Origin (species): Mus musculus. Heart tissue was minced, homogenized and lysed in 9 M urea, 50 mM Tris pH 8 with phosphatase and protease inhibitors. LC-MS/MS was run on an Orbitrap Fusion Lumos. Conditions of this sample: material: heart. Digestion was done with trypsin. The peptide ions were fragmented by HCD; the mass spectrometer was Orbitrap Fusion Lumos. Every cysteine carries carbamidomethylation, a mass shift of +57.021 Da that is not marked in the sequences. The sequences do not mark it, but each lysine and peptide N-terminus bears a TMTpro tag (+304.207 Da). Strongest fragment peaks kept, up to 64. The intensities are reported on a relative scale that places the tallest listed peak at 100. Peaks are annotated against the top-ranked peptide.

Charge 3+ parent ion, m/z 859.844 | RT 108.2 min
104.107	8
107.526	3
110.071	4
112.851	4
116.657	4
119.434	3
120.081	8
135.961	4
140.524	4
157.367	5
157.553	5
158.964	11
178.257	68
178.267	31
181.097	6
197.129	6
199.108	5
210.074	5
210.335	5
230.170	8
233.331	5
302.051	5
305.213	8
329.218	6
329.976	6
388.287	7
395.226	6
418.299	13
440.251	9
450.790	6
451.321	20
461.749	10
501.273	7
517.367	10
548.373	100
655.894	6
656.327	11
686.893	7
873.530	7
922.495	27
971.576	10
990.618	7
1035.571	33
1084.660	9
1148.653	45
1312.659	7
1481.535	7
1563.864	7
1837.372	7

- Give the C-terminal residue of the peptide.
  Lysine (K)

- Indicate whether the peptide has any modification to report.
  Yes, specifically oxidation on M3.

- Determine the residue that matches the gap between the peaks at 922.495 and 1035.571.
  It works out to 113.076, which fits leucine or isoleucine (L/I) (residue mass 113.084).

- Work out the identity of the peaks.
  451.32 y1+ | 548.37 y2+ | 990.62 y6+ | 418.30 b1+ | 517.37 b2+ | 922.50 b5+ | 1035.57 b6+ | 1148.65 b7+ | 971.58 b6-CH4SO+ | 1084.66 b7-CH4SO+ | 181.10 internal PT-H2O | 199.11 internal PT | 440.25 internal PTLQ | 656.33 internal PTLQTD | 305.21 whole tag

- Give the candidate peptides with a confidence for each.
  LVM(ox)EELLPTLQTDLLPK
Est. probability: 99%
Could also be: none close

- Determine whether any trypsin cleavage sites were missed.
  Zero.

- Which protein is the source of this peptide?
  Protein Niban 1 (Niban1, Q3UW53), residues 243 to 259.

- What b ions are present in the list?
  b1, b2, b5, b6 and b7.